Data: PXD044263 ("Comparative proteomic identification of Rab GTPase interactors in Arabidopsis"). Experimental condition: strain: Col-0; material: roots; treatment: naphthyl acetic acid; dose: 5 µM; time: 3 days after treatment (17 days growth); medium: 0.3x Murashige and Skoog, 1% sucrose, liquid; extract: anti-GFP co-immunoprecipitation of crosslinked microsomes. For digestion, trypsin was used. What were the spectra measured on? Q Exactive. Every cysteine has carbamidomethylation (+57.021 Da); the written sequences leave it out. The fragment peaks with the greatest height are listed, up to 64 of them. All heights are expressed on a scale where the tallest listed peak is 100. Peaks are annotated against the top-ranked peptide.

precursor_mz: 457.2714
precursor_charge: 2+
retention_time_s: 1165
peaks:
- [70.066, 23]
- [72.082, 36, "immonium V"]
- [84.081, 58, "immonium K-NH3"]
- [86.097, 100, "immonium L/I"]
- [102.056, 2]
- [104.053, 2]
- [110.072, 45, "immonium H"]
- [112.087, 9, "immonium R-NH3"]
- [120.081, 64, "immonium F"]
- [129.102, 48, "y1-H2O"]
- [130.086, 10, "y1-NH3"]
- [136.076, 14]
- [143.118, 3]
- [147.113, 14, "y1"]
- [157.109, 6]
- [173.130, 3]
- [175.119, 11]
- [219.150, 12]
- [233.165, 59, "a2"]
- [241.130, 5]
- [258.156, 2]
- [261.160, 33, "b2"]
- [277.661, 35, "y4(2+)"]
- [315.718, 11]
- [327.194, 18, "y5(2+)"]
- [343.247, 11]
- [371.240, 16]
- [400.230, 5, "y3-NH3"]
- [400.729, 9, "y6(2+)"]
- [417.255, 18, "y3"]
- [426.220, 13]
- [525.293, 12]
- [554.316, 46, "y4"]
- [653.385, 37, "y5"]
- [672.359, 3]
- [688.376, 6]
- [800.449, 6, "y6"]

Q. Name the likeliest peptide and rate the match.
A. LFVHNRK - secure, 99%

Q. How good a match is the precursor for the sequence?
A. Taking 457.2720 as the calculated m/z, the error equals -1.2 ppm.